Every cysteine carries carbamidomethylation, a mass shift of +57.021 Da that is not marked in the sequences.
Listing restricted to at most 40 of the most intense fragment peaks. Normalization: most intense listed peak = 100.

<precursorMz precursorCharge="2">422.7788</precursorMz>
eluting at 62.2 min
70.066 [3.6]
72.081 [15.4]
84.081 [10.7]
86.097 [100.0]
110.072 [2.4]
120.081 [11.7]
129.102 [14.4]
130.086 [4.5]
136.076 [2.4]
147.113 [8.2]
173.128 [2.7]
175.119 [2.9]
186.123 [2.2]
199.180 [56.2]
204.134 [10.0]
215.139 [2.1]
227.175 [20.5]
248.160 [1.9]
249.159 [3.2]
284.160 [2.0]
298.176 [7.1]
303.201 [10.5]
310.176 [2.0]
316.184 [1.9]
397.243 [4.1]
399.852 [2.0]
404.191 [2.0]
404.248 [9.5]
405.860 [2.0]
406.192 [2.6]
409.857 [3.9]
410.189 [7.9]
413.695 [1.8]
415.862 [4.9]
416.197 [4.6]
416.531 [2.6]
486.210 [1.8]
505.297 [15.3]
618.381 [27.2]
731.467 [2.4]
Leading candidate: LLITTVGK
P(correct): 0.99
Modifications: none
Molecular formula: C39H73N9O11
Calculated monoisotopic mass: 843.5430 Da
Error: +0.1 ppm
Explained intensity: 81%
Cleavages seen: 7 of 7
Protein's organism: Bacillus atrophaeus
Residues the ladder does not order: none
What each peak is: immonium L/I = 86.097, a2 = 199.180, y6 = 618.381, b2 = 227.175, immonium V = 72.081, y5 = 505.297, y1-H2O = 129.102, immonium K-NH3 = 84.081, y3 = 303.201, y2 = 204.134, y4 = 404.248, y1 = 147.113, int. ITT-H2O = 298.176, y1-NH3 = 130.086, y7 = 731.467, y2-H2O = 186.123, int. IT = 215.139, int. ITT = 316.184

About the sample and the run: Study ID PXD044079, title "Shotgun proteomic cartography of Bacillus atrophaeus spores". The sample under study is from Bacillus atrophaeus ATCC 9372. Experimental condition: strain: ATCC 9372; material: spores; extract: SDS-PAGE single band, trypsin digest. Protease used: trypsin. For these measurements the instrument was Q Exactive HF.